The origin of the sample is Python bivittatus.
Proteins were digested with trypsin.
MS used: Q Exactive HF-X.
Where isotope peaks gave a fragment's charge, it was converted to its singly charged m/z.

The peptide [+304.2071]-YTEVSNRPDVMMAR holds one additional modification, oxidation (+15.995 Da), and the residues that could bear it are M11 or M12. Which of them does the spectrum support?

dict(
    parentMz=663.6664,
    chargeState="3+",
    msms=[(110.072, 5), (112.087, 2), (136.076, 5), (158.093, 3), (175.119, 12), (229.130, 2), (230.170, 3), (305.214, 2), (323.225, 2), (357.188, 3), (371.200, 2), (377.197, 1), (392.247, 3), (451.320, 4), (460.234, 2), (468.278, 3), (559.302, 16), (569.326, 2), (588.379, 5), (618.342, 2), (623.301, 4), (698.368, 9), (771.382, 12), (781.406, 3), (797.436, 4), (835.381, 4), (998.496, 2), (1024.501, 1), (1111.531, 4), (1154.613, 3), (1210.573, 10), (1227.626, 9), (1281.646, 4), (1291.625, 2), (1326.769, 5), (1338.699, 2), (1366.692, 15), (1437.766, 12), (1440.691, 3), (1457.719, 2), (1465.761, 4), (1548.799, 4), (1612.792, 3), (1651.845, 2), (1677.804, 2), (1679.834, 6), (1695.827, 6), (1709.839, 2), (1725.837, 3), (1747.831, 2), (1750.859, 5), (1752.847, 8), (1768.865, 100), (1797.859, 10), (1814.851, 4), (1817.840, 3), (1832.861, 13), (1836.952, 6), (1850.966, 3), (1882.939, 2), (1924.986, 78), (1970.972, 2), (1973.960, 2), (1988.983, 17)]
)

The modification lies on M11, hence [+304.2071]-YTEVSNRPDVM[+15.9949]MAR. A fit to y3 at 377.197 and b11 at 1612.792 is obtained with M11 and not with M12.

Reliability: 95%
Labelled peaks: 112.087 immonium R-NH3; 136.076 immonium Y; 158.093 y1-NH3; 175.119 y1; 229.130 y2-NH3; 305.214 whole tag; 377.197 y3; 460.234 y4-CH4SO; 468.278 b1; 559.302 y5-CH4SO; 569.326 b2; 623.301 y5; 698.368 b3; 771.382 y7-CH4SO; 797.436 b4; 835.381 y7; 1154.613 b7; 1227.626 y11-CH4SO; 1291.625 y11; 1338.699 a9; 1366.692 b9; 1437.766 a10; 1457.719 y13-CH4SO; 1465.761 b10; 1548.799 b11-CH4SO; 1612.792 b11; 1679.834 b12-CH4SO; 1725.837 b12-H2O; 1797.859 b13-NH3; 1988.983 p